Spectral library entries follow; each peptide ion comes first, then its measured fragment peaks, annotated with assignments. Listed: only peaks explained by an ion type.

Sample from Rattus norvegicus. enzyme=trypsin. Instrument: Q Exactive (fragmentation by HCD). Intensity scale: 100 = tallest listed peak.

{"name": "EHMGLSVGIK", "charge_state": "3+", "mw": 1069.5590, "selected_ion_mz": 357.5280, "moz": [147.113,159.113,226.119,244.130,249.098,260.197,267.109,317.218,326.128,398.147,416.286,437.159,439.213,455.170,503.318], "intensity": [100,30,13,29,42,11,38,63,24,11,18,20,12,18,13], "ann": ["y1","y3^2+","internal SVG-18","internal SVG","b2-18","y2","b2","y3","internal HMG","b3","y4","b4-18","internal HMGL","b4","y5"]}
Certainty: 0.99

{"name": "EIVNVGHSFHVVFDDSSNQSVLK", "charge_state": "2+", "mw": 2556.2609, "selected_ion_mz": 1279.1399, "moz": [214.120,215.141,243.134,260.199,359.264,446.298,456.249,555.310,574.358,688.400,721.394,749.388,836.412,862.460,977.485,983.477,1092.519,1120.534,1219.612,1239.581,1270.121,1318.680,1338.648,1437.740,1574.786,1580.772,1695.793,1721.837,1808.889,1945.934,2002.958,2003.957], "intensity": [52,40,45,39,45,70,34,44,39,35,32,45,34,79,100,31,40,77,90,97,47,55,86,38,58,60,54,47,58,30,36,50], "ann": ["internal VN","a2","b2","y2","y3","y4","b4","b5","y5","y6","a7","b7","b8","y8","y9","b9","y10","b10","b11","y11","precursor-18^2+","b12","y12","y13","y14","b14","b15","y15","y16","y17","y18","y18 isotope"]}
Certainty: 0.95

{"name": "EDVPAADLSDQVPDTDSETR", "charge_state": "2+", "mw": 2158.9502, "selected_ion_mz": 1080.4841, "moz": [141.102,169.097,175.119,227.066,240.135,245.077,276.165,344.144,355.161,405.207,423.186,441.192,468.245,492.243,494.228,555.275,565.261,583.271,607.266,670.301,698.292,708.314,780.343,793.370,811.379,823.336,880.413,902.370,908.912,920.395,1019.468,1130.490,1141.493,1147.524,1222.549,1240.559,1262.551,1349.583,1462.660,1577.689,1648.745,1719.734], "intensity": [5,7,3,3,9,15,7,4,29,2,3,2,8,11,2,5,2,3,4,7,2,14,2,2,4,2,2,2,5,100,18,5,4,11,3,5,11,27,10,14,8,3], "ann": ["internal PA-28","internal PA","y1","b2-18","internal PAA","b2","y2","b3","internal PAAD","y3","b4-18","b4","internal PAADL","y4","b5-18","a6","b6-18","b6","y5","a7","b7","y6","y14-18^2+","b8-18","b8","y7","b9-18","y8-18","y17^2+","y8","y9","y10-17","b11","y10","b12-18","b12","y11","y12","y13","y14","y15","y16"]}
Certainty: 0.99